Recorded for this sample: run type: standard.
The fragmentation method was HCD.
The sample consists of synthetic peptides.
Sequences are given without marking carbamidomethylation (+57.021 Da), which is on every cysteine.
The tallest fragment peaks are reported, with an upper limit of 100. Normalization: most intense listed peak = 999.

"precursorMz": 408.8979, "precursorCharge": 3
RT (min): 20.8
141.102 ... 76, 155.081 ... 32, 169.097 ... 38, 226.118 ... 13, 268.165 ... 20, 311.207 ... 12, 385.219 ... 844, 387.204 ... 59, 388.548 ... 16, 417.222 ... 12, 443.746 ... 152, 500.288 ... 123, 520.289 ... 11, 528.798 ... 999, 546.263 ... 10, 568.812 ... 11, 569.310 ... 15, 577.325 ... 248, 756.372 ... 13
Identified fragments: 417.222: y4, 546.263: y5, 387.204: y7 2+, 443.746: y8 2+, 500.288: y9 2+, 528.798: y10 2+, 577.325: y11 2+, 385.219: y11 3+, 169.097: b2, 226.118: b3, 756.372: y7-NH3, 520.289: y10-NH3 2+, 568.812: y11-NH3 2+, 141.102: a2, 155.081: int(PG), 268.165: int(PGL)
Rank 1: APGLLAREGQGR
Match confidence: firm, 99%
Modifications: none
Bonds covered: 7 of 11
Residues whose order the peaks leave open: A6-R7, G9-R12